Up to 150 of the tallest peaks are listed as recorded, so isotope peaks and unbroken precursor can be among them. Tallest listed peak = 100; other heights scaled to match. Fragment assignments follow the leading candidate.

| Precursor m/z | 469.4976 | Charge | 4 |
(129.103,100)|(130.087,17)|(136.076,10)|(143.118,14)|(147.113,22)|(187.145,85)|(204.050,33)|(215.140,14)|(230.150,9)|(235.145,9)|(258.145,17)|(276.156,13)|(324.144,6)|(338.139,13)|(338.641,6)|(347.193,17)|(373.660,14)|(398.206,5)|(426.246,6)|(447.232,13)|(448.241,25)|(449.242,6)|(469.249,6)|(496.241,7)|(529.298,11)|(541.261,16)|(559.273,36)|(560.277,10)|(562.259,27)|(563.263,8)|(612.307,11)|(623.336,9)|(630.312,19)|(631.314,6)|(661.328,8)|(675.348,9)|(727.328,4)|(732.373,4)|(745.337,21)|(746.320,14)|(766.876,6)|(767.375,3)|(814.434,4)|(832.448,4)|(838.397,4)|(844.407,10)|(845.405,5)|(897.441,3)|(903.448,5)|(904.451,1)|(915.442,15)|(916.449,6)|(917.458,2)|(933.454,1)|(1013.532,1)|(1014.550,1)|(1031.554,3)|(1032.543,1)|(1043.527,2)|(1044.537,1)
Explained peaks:
  147.11 y1
  276.16 y2
  347.19 y3
  448.24 y4
  559.27 y5
  630.31 y6
  745.34 y7
  844.41 y8
  915.44 y9
  766.88 y15++
  215.14 b2
  529.30 b5
  832.45 b8
  623.34 b12++
  129.10 y1-H2O
  130.09 y1-NH3
  258.15 y2-H2O
  541.26 y5-H2O
  727.33 y7-H2O
  897.44 y9-H2O
  814.43 b8-H2O
  1014.55 b10-NH3
  187.15 a2
  230.15 int. TK
  449.24 y4 isotope
  560.28 y5 isotope
  631.31 y6 isotope
  767.38 y15++ isotope
  845.41 y8 isotope
  916.45 y9 isotope
  917.46 y9 2nd isotope
Peptide call: TLKGETTTKAVDAE[Dehydrated]TAEK
Confidence: probable
Other contenders: none in contention
Modified residues: dehydration on E14 | Chemical formula: C79H135N21O31 | Calculated mass: 1873.9633 Da | Share of listed intensity explained: 68% | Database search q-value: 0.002 | Protein's organism: Streptococcus sp. | Observed mass: 1873.961 Da | Residues whose order the peaks leave open: T1-L2, G4-E5

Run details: The material is from Plasmodium falciparum 3D7. The study identifies proteins associated with var virulence gene regulatory elements in Plasmodium falciparum by targeting a tagged, catalytically inactive Cas9 to var promoters or introns, cross-linking, and immunoprecipitating chromatin for label-free proteomics. A non-targeted dCas9 strain served as background control, with replicate immunoprecipitations per strain. Experimental condition: strain: 3D7. The digesting enzyme was trypsin. MS/MS on Q Exactive HF-X, fragmentation by HCD.